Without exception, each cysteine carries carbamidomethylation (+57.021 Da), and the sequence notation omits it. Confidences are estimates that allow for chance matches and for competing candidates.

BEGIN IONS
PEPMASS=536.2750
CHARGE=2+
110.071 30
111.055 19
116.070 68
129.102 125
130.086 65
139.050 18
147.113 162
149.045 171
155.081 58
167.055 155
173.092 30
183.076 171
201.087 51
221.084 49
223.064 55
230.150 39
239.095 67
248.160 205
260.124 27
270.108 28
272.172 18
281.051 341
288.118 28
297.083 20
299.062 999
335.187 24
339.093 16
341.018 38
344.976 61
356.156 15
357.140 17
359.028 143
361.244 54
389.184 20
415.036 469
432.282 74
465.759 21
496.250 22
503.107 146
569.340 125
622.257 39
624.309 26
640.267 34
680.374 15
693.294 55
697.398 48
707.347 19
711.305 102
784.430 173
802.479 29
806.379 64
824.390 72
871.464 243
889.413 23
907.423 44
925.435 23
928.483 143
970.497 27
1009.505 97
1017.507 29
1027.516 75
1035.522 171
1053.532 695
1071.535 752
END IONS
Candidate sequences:
* [Acetyl]-TGSSQHAITK (highly likely)
Chemical formula: C44H74N14O17 | Calculated monoisotopic mass: 1070.5356 Da | Mass error: -0.2 ppm | Bonds covered: 9 of 9 | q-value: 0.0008 | Order taken from the database: none
Annotated peaks:
1071.54 p
871.46 y8
248.16 y2
784.43 y7
183.08 b2-H2O
147.11 y1
928.48 y9
129.10 y1-H2O
569.34 y5
711.31 b7
432.28 y4
824.39 b8
116.07 a1
130.09 y1-NH3
806.38 b8-H2O
693.29 b7-H2O
361.24 y3
201.09 b2
697.40 y6
907.42 b9-H2O
622.26 b6-H2O
230.15 y2-H2O
640.27 b6
110.07 imm H
173.09 a2
270.11 b3-H2O
288.12 b3
260.12 a3
925.44 b9
357.14 b4-H2O
356.16 b7^2
680.37 y6-NH3

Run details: Derived from Nicotiana benthamiana. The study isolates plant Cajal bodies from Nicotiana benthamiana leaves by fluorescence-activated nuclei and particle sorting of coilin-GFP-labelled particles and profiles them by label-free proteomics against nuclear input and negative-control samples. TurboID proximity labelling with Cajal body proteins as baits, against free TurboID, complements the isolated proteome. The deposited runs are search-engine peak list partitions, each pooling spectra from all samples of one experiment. Conditions of this sample: material: leaf nuclear fractions and isolated Cajal bodies; extract: fluorescence-activated sorted nuclei and particles, crosslink reversed; method: label-free, Orbitrap Exploris 480, top20 HCD; pooled peak list. Peptides were produced with trypsin as the protease. The software merged each recognised isotope cluster into one peak at charge 1.